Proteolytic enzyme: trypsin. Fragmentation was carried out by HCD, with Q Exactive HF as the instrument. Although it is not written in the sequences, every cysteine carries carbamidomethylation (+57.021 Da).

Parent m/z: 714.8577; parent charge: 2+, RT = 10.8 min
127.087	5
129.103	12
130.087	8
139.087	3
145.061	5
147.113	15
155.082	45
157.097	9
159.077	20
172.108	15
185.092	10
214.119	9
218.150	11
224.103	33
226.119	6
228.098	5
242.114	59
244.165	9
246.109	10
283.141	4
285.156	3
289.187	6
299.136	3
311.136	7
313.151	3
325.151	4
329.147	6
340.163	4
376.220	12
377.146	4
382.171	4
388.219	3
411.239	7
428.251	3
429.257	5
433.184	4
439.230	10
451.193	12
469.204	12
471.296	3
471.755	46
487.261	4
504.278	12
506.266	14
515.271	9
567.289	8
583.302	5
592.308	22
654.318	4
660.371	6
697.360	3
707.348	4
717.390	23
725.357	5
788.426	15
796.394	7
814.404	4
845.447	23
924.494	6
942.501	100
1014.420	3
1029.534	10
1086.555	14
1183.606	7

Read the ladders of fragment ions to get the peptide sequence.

The precursor appears at m/z 714.8577 with charge 2+; its neutral mass is 1427.701 Da.

y series (read from the C-terminus; start 19.018, water plus a proton):
y1 147.113: +128.095 = K
y2 218.150: +71.037 = A
y3 289.187: +71.037 = A
y4 376.220: +87.033 = S
y5 504.278: +128.058 = Q
y? 660.371: +156.093 = a gap (could be R, or G + V, in either order)
y? 717.390: +57.019 = G
y? 788.426: +71.036 = A
y? 845.447: +57.021 = G
y? 942.501: +97.054 = P
y? 1029.534: +87.033 = S
y? 1086.555: +57.021 = G
y? 1183.606: +97.051 = P
End of the y ladder to MH+: 245.10 = a gap (could be M + N, in either order)

b ladder, starting at 1.007 for a proton, read from the N-terminus:
b2 159.077: +158.070 = a gap (could be A + S, or G + T, in either order)
b3 246.109: +87.032 = S

These steps get as far as <gap 158.070>SPGSPGAG<gap 156.093>QSAAK, leaving the gaps open.

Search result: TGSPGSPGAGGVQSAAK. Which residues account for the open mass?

158.070 Da is TG, whose residues add up to 158.069.
156.093 Da is GV, whose residues add up to 156.090.
The peptide's calculated mass is 1427.700 Da.

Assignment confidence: confident
Peaks accounted for: 942.501 (y_11), 242.114 (internal GSP), 471.755 (y_11++), 155.082 (internal PG), 224.103 (internal GSP-H2O), 717.390 (y_8), 845.447 (y_10), 592.308 (y_14++), 159.077 (b_2), 147.113 (y_1), 788.426 (y_9), 1086.555 (y_13), 506.266 (y_12-H2O++), 469.204 (b_6-H2O), 504.278 (y_5), 129.103 (y_1-H2O), 376.220 (y_4), 218.150 (y_2), 246.109 (b_3), 185.092 (internal SP), 1029.534 (y_12), 439.230 (internal PGAGGV), 157.097 (internal GV), 214.119 (internal GGV), 515.271 (y_12++), 130.087 (y_1-NH3), 1183.606 (y_14), 660.371 (y_7), 924.494 (y_11-H2O), 329.147 (internal SPGS), 289.187 (y_3), 226.119 (internal PGA), 127.087 (internal PG-CO), 145.061 (internal GS), 228.098 (b_3-H2O), 583.302 (y_14-H2O++), 340.163 (internal PGAGG), 325.151 (b_4-H2O), 382.171 (b_5-H2O), 283.141 (internal PGAG), 313.151 (internal SPGA), 285.156 (internal GVQ), 299.136 (internal GSPG)